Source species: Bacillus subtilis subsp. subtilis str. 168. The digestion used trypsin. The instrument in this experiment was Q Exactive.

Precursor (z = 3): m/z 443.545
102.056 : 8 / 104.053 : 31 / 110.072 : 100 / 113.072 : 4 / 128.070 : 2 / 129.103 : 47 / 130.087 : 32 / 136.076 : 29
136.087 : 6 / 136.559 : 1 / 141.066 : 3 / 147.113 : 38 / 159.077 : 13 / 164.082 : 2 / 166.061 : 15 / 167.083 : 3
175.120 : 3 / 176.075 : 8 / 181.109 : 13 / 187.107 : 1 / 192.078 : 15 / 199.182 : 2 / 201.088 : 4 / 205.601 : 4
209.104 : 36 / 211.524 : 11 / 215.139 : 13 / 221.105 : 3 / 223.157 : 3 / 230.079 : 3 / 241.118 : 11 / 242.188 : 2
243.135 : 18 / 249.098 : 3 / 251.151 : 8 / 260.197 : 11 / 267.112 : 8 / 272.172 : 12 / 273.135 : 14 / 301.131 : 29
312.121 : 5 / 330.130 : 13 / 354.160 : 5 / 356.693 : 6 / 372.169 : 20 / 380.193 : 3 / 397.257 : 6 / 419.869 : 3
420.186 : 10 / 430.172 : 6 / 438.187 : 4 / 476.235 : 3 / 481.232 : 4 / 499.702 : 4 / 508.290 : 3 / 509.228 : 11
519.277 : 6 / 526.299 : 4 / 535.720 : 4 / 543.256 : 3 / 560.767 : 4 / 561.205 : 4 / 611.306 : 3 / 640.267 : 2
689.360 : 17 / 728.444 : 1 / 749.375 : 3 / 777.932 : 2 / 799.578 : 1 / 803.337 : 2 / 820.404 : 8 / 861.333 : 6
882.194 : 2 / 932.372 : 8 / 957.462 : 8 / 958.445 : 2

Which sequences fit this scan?
AHYHMYEHLK (0.99)

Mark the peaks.
102.056 -> imm. E, 104.053 -> imm. M, 110.072 -> imm. H, 129.103 -> y(1)-H2O, 130.087 -> y(1)-NH3, 136.076 -> imm. Y, 147.113 -> y(1), 181.109 -> a(2), 209.104 -> b(2), 223.157 -> int(HL-CO), 242.188 -> y(2)-H2O, 251.151 -> int(HL), 260.197 -> y(2), 273.135 -> int(HY-CO), 301.131 -> int(HY), 354.160 -> b(3)-H2O, 372.169 -> b(3), 380.193 -> int(EHL), 397.257 -> y(3), 419.869 -> y(9)(3+), 430.172 -> int(YEH), 438.187 -> int(HYH), 481.232 -> a(4), 508.290 -> y(4)-H2O, 509.228 -> b(4), 526.299 -> y(4), 543.256 -> int(YEHL), 560.767 -> y(8)(2+), 640.267 -> b(5), 689.360 -> y(5), 803.337 -> b(6), 820.404 -> y(6), 932.372 -> b(7), 957.462 -> y(7)